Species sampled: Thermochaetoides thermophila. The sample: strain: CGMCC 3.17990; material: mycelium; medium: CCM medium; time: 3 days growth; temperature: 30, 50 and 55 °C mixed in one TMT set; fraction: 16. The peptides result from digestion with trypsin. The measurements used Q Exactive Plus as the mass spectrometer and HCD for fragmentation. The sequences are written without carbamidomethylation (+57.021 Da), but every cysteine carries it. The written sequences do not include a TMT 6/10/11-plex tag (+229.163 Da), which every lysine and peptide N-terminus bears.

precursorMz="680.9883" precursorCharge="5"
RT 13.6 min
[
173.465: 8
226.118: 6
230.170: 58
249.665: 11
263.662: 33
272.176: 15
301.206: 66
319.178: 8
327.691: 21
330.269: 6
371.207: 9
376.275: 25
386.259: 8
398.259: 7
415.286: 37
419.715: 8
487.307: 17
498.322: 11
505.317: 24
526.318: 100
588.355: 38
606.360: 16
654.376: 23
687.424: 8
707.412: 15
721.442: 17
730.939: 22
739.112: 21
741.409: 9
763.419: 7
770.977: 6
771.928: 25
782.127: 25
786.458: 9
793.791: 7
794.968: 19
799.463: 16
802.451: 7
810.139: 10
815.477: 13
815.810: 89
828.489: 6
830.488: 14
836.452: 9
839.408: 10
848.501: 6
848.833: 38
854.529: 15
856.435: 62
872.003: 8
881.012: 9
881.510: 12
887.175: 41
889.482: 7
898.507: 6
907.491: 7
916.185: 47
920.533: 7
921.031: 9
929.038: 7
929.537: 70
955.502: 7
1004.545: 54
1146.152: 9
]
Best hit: APQQSDVTEKPTAQVKPAETTEK selected as M+1 [near certain, 99%]
Mods: only the fixed ones; Formula: C137[13C]16H255N33[15N]4O48; Calculated mass: 3398.9068 Da; Bonds covered: 21 of 22; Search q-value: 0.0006; Species: Chaetomium thermophilum; Observed mass: 3399.905 Da (M+1 peak)
Matched peaks: b3 at 526.32 | y16+++ at 815.81 | y13++ at 929.54 | b1 at 301.21 | b6 at 856.44 | tag ion at 230.17 | y7 at 1004.55 | y19+++ at 916.19 | y18+++ at 887.18 | y17+++ at 848.83 | y3-H2O at 588.36 | y1 at 376.28 | b10++ at 771.93 | y15+++ at 782.13 | y2 at 505.32 | b4 at 654.38 | y9++ at 730.94 | y14+++ at 739.11 | y10++ at 794.97 | y2-H2O at 487.31 | y3 at 606.36 | b16+++ at 799.46 | y4 at 707.41 | internal PTAQVK at 854.53 | y11++ at 830.49 | y12++ M+1 at 881.51 | a3 at 498.32 | b6-NH3 at 839.41 | y12++ at 881.01 | y13-NH3++ at 921.03 | b5 at 741.41 | y10-NH3++ at 786.46 | y5 at 836.45 | internal VTEK at 687.42 | y12-H2O++ at 872.00 | y6-H2O at 889.48 | b2 at 398.26 | y13-H2O++ at 920.53 | y6 at 907.49 | b10-NH3++ at 763.42 | b7 at 955.50 | b19+++ at 898.51 | internal PQ at 226.12